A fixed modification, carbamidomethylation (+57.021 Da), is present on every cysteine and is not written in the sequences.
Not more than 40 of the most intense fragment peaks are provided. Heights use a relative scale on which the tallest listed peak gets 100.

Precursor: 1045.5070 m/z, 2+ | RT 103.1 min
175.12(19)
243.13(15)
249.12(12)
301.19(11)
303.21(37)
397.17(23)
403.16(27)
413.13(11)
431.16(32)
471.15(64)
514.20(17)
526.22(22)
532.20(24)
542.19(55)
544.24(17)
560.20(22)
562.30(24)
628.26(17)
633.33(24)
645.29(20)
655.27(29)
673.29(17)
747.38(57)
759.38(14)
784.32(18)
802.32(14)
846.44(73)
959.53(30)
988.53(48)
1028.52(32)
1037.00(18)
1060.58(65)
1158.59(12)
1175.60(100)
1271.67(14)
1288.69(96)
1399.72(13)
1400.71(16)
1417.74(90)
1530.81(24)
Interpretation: EFN(-nh3)DALELDTIVNASGDRK
Estimated probability: 70%
Other possibilities: none
Measured neutral mass: 2088.999 Da
Ion assignments: {"1175.60": "y(11)", "1288.69": "y(12)", "1417.74": "y(13)", "846.44": "y(8)", "1060.58": "y(10)", "471.15": "b(4)-H2O", "747.38": "y(7)", "542.19": "b(5)-H2O", "303.21": "y(2)", "431.16": "int(FN(-nh3)DA)", "959.53": "y(9)", "655.27": "b(6)-H2O", "532.20": "a(5)", "633.33": "y(6)", "562.30": "y(5)", "1530.81": "y(14)", "397.17": "int(N(-nh3)DAL)", "560.20": "b(5)", "645.29": "a(6)", "784.32": "b(7)-H2O", "1037.00": "precursor-NH3^2", "673.29": "b(6)", "1400.71": "y(13)-NH3", "243.13": "int(LE)", "1271.67": "y(12)-NH3", "802.32": "b(7)", "1399.72": "y(13)-H2O", "249.12": "a(2)", "1158.59": "y(11)-NH3"}

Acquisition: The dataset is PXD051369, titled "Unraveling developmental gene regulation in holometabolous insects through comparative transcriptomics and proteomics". Source organism: Bombyx mori. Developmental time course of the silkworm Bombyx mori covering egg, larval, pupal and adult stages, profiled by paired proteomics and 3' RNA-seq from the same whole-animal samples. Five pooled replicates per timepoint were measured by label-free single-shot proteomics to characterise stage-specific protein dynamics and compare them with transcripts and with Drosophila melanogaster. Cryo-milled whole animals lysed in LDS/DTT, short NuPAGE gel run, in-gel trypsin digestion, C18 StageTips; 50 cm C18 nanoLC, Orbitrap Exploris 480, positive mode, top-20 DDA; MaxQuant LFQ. Sample details: material: whole animal; time: egg, freshly laid (white); stage: egg. For digestion, trypsin was used. The peptide ions were fragmented by HCD; the mass spectrometer was Orbitrap Exploris 480.